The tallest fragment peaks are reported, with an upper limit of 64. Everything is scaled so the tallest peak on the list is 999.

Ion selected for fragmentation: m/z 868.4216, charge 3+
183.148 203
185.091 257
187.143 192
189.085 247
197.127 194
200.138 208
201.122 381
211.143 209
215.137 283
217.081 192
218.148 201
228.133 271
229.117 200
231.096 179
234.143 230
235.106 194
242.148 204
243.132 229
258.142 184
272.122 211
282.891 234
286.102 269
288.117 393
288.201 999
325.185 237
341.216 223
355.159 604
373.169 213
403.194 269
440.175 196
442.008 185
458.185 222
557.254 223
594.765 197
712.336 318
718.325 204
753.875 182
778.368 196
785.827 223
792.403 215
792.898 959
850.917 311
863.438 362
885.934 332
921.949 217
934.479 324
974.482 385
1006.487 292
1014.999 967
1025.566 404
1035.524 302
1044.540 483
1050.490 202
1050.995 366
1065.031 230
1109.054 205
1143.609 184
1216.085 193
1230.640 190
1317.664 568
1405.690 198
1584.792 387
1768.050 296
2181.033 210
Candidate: STTTLEEAADPEQSVHELVYDLR, probability 90%
Elemental formula: C111H175N29O43
Backbone bonds with an ion: 8 of 22
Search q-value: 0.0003
Taxon: Sparus aurata
Fragment ions:
189.09,b(2)
272.12,b(3)-H2O
288.20,y(2)
355.16,internal PEQ
373.17,b(4)-H2O
792.90,y(13)²⁺
885.93,y(15)²⁺
1044.54,y(8)
1050.49,y(18)²⁺
1051.00,y(18)²⁺ 13C
1143.61,y(9)
1230.64,y(10)
1584.79,y(13)

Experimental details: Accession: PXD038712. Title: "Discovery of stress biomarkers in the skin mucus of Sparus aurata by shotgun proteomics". Organism(s): Sparus aurata. Proteins were digested with trypsin. Which instrument? Q Exactive.